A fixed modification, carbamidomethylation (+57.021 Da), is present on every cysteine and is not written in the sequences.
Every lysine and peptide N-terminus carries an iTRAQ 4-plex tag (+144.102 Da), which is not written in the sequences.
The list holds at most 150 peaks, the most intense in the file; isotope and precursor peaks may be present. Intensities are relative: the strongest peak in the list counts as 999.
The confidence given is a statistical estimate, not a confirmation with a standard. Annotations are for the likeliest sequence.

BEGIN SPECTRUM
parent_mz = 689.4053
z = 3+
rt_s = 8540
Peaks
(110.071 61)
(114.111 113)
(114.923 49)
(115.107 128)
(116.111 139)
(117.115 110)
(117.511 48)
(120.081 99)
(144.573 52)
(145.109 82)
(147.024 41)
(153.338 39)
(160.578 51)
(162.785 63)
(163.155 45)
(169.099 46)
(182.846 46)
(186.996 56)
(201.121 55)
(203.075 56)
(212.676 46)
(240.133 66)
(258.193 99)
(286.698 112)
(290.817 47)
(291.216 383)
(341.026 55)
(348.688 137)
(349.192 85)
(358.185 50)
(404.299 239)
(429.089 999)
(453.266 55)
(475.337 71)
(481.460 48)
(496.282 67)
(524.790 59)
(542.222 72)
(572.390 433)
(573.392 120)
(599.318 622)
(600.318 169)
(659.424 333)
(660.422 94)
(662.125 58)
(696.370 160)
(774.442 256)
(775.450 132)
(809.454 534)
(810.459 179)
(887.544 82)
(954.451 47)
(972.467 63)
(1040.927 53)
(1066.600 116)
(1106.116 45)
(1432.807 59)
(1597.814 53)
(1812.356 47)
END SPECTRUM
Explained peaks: tag reporter (114.111), tag reporter (115.107), tag reporter (116.111), tag reporter (117.115), cleaved tag (145.109), internal PA (169.099), b1 (258.193), y4^2 (286.698), y1 (291.216), y2 (404.299), y3 (475.337), y4 (572.390), y4 isotope (573.392), b4 (599.318), b4 isotope (600.318), y5 (659.424), y5 isotope (660.422), b5 (696.370), y6 (774.442), y6 isotope (775.450), b6 (809.454), b6 isotope (810.459), b9 (1066.600)
ID: LPEDPLLSGLLDSPALK 0.99
Elemental formula: C89[13C]6H160N20[15N]2O28
Theoretical neutral mass: 2065.1914 Da
Precursor error: +1.3 ppm
Bonds covered: 11 of 16
Protein: Fatty acid synthase (FASN, P49327)
Organism: Homo sapiens
Order taken from the database: P2-D4, L7-G9

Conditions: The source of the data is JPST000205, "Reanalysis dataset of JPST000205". Origin (species): Homo sapiens. The sample: strain: HCT116; material: cells; health: colorectal cancer; itraq mix: metastatic clone (116, 117) vs non-metastatic parent clone (114, 115). Digestion of the proteins employed trypsin. The data come from LTQ Orbitrap Velos.